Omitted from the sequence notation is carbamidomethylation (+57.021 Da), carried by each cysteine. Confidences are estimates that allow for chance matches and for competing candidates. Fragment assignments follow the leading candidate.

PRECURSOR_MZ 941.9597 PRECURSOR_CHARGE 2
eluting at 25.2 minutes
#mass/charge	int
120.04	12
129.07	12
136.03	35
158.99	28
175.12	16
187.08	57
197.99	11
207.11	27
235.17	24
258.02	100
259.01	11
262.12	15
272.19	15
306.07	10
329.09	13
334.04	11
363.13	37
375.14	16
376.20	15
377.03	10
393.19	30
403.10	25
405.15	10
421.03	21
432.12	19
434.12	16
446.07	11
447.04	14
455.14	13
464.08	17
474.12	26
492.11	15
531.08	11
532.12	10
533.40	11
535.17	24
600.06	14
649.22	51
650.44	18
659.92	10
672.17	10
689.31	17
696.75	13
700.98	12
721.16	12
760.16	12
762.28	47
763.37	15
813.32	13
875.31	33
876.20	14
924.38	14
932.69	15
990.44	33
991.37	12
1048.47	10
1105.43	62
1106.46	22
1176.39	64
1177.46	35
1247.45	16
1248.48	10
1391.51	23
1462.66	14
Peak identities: 175.12 is y1+, 262.12 is y2+, 363.13 is y3+, 434.12 is y4+, 535.17 is y5+, 649.22 is y6+, 762.28 is y7+, 875.31 is y8+, 990.44 is y9+, 1105.43 is y10+, 1176.39 is y11+, 1247.45 is y12+, 1391.51 is y14+, 1462.66 is y15+, 813.32 is y16++, 187.08 is b2+, 258.02 is b3+, 421.03 is b4+, 492.11 is b5+, 403.10 is b4-H2O+, 474.12 is b5-H2O+, 531.08 is b6-H2O+, 689.31 is b8-H2O+, 760.16 is b9-H2O+, 158.99 is a2+, 393.19 is a4+, 464.08 is a5+, 932.69 is parent-H2O++, 136.03 is imm. Y, 763.37 is y7+ 13C, 876.20 is y8+ 13C, 991.37 is y9+ 13C, 1106.46 is y10+ 13C, 1177.46 is y11+ 13C, 1248.48 is y12+ 13C
Best match: SVAYAGSAADDLLNTATSR
Assignment confidence: very high
Calculated mass: 1881.9068 Da; Precursor error: -1.1 ppm; Intensity explained: 72%; Bond coverage: 16 of 18; From protein: Protein split ends (spen, Q8SX83); Order not fixed by the main ion series: S1-V2, G6-S7

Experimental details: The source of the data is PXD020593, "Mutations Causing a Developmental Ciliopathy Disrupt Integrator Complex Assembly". Organisms in this study: Drosophila melanogaster and Homo sapiens. Recorded for this sample: strain: S2. Proteins were digested with trypsin. Measured on Orbitrap Fusion. Fragments were measured at unit resolution, so match them within 0.5 m/z.